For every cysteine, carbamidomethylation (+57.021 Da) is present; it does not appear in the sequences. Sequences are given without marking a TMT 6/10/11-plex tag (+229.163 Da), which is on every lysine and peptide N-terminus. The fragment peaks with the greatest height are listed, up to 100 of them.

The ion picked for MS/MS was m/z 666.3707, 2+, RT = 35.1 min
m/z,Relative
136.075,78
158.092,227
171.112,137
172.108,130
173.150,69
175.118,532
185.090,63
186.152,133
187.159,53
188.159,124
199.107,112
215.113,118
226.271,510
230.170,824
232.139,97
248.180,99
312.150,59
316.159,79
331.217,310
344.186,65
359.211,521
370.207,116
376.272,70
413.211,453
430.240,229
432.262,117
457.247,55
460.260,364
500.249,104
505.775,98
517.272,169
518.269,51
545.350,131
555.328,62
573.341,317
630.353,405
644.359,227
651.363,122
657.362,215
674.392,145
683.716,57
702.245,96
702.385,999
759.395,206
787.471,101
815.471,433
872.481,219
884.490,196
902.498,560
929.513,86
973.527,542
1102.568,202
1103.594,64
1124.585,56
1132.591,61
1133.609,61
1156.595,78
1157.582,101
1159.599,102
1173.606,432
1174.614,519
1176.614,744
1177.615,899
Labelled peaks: 158.09 [y1-NH3]; 171.11 [PT-CO internal]; 175.12 [y1]; 185.09 [SP internal]; 199.11 [PT internal]; 215.11 [y2-NH3]; 230.17 [intact tag]; 232.14 [y2]; 316.16 [y3-NH3]; 331.22 [a1]; 359.21 [b1]; 413.21 [y4-NH3]; 430.24 [y4]; 432.26 [a2]; 460.26 [b2]; 500.25 [y5-NH3]; 517.27 [y5]; 545.35 [a3]; 555.33 [b3-H2O]; 573.34 [b3]; 630.35 [y6]; 657.36 [parent-H2O++]; 674.39 [a4]; 702.39 [b4]; 759.40 [y7]; 787.47 [a5]; 815.47 [b5]; 872.48 [y8]; 884.49 [b6-H2O]; 902.50 [b6]; 973.53 [y9]
Proposed peptide: ETIELSPTGR
Estimated probability: 99%
Chemical formula: C54[13C]4H99N14[15N]O20
Monoisotopic mass: 1330.7295 Da
Share of listed intensity explained: 62%
Bonds covered: 8 of 9
Source protein: Lymphoid-specific helicase (HELLS, Q9NRZ9)
Organism: Homo sapiens

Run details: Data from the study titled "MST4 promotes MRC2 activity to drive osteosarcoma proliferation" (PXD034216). Sampled organism(s): Homo sapiens. The sample: strain: SaOS-2; material: osteosarcoma cells; tmt mix: MST4 overexpression and empty vector control, three replicates each. Protein digestion was performed with trypsin. Spectra were acquired by HCD fragmentation; the instrument was Orbitrap Fusion.